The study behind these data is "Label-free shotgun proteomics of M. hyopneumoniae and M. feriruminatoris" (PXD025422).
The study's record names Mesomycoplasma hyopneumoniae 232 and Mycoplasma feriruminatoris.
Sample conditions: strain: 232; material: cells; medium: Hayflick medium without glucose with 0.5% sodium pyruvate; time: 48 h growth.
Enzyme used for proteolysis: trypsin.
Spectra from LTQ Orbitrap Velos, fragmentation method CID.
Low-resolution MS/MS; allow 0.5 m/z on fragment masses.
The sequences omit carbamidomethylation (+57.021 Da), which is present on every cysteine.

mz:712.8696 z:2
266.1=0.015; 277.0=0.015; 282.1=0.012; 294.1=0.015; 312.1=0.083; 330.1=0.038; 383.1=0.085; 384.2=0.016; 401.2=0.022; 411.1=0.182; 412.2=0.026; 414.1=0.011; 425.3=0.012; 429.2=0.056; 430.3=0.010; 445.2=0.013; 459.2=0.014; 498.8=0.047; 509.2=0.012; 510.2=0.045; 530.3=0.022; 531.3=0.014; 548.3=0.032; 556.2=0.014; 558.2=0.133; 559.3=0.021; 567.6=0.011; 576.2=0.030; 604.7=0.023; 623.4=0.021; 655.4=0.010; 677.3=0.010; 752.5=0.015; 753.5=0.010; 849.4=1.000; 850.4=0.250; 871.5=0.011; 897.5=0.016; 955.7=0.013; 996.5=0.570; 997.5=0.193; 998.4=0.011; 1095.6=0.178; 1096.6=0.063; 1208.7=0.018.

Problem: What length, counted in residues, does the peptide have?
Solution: A total of 12 residues.

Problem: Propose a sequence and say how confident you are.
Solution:
1) ESIVFPEITFDK | very high, 99%

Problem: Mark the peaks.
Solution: [(312.1, "b3-18"), (330.1, "b3"), (401.2, "a4"), (411.1, "b4-18"), (429.2, "b4"), (430.3, "b4 isotope"), (498.8, "y8^2+"), (510.2, "y4"), (558.2, "b5-18"), (576.2, "b5"), (604.7, "y10^2+"), (623.4, "y5"), (849.4, "y7"), (850.4, "y7 isotope"), (996.5, "y8"), (997.5, "y8 isotope"), (1095.6, "y9"), (1096.6, "y9 isotope")]

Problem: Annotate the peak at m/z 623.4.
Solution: The signal at m/z 623.4 corresponds to y5, namely the last 5 residues (ITFDK), charge 1+.

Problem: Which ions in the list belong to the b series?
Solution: b3, b4 and b5.

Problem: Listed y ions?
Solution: y4, y5, y7, y8, y9 and y10.

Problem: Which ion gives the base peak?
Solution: Peak at m/z 849.4, assigned y7: the last 7 residues (PEITFDK), charge 1+.